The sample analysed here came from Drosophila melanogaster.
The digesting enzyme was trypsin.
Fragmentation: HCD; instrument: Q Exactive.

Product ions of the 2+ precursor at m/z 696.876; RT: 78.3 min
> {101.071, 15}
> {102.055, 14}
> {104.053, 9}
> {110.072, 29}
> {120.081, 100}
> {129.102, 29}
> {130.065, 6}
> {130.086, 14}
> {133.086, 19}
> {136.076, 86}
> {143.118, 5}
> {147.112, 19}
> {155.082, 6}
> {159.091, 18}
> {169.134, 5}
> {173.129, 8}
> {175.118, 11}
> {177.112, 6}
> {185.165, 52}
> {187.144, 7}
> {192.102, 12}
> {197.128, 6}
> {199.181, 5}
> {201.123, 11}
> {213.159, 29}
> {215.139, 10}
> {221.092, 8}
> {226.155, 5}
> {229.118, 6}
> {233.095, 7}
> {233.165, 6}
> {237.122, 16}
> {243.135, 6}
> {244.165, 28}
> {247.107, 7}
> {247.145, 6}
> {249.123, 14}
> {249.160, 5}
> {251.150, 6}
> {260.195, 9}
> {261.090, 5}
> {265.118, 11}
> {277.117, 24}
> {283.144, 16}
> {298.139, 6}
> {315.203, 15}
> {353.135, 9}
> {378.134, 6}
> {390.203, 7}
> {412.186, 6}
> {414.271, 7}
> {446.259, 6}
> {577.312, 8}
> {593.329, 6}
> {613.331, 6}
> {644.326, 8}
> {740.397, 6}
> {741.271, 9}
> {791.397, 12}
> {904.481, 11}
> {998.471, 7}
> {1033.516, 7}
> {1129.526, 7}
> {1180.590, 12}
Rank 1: IVFELFN[+0.9840]DVAPK (confidence 95%)
PTMs: deamidation on N7
Calculated monoisotopic mass: 1391.7337 Da
Intensity explained: 42%
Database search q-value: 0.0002
Source protein: peptidylprolyl isomerase (Moca-cyp, Q8IGV4)
Position in protein: 61-72
Matched peaks:
- 147.112: y1
- 244.165: y2
- 315.203: y3
- 414.271: y4
- 644.326: y6
- 791.397: y7
- 904.481: y8
- 1033.516: y9
- 1180.590: y10
- 213.159: b2
- 129.102: y1-H2O
- 130.086: y1-NH3
- 226.155: y2-H2O
- 185.165: a2
- 390.203: FEL internal
- 102.055: Imm-E
- 120.081: Imm-F